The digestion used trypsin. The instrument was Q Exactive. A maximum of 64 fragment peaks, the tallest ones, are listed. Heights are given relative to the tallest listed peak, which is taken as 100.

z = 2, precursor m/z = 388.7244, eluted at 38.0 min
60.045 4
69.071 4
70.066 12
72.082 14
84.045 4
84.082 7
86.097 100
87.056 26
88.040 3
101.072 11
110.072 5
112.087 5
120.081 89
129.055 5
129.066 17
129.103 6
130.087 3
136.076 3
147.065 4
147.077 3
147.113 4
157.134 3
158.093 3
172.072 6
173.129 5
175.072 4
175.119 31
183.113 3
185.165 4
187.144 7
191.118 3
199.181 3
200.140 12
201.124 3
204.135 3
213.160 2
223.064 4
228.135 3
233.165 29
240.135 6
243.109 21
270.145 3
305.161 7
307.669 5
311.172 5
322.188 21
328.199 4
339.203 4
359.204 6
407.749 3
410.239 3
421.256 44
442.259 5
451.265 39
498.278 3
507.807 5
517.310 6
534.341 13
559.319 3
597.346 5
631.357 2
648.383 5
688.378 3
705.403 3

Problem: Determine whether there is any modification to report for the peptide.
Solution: No.

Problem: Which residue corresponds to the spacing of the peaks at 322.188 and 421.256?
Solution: Measured gap 99.068 versus residue mass 99.068: a match to valine (V).

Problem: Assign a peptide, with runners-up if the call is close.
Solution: AGNIVFR
Reliability: 0.99

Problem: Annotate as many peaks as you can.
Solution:
mz,ion
86.10,Imm-L/I
120.08,Imm-F
421.26,y3
175.12,y1
87.06,Imm-N
322.19,y2
243.11,b3
129.07,b2
72.08,Imm-V
534.34,y4
200.14,internal-NI-CO
101.07,a2
305.16,y2-NH3
517.31,y4-NH3
172.07,internal-GN
112.09,Imm-R-NH3
648.38,y5
185.17,internal-IV-CO
688.38,y6-NH3
158.09,y1-NH3
228.14,internal-NI
705.40,y6
213.16,internal-IV
631.36,y5-NH3